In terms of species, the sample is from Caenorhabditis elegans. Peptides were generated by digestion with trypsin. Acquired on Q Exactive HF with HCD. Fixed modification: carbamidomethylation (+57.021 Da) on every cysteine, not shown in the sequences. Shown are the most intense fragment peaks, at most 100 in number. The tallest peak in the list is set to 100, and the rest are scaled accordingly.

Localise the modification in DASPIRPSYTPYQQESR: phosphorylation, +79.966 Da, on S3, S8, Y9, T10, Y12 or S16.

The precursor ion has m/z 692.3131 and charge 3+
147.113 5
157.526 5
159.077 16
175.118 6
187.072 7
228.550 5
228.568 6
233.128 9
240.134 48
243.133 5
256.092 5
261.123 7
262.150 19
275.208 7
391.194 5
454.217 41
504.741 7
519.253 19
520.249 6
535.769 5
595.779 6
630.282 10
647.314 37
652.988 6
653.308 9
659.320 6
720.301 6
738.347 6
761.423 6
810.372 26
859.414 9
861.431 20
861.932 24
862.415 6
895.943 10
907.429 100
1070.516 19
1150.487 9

Answer: S3 (DAS(+79.97)PIRPSYTPYQQESR). There is a fit between b6 at 720.301 and y14^2 at 861.431 and S3, and none between b6 at 720.301 and y14^2 at 861.431 and S8. The site that agrees with b6 at 720.301 and y14^2 at 861.431 is S3 and not Y9. S3 fits y8^2 at 504.741, b6 at 720.301 and y14^2 at 861.431; the alternative, T10, fails to.

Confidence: near certain
Matched peaks: a2 159.077, y1 175.118, b2 187.072, PY-CO internal 233.128, b3-H3PO4 256.092, PY internal 261.123, y2 262.150, y3 391.194, y7^2 454.217, y8^2 504.741, y4 519.253, b10-H3PO4^2 535.769, y5-NH3 630.282, y5 647.314, b6 720.301, y6 810.372, y14^2 861.431, y14^2 M+1 861.932, y15-H3PO4^2 895.943, y7 907.429, b10-H3PO4 1070.516, b10-H2O 1150.487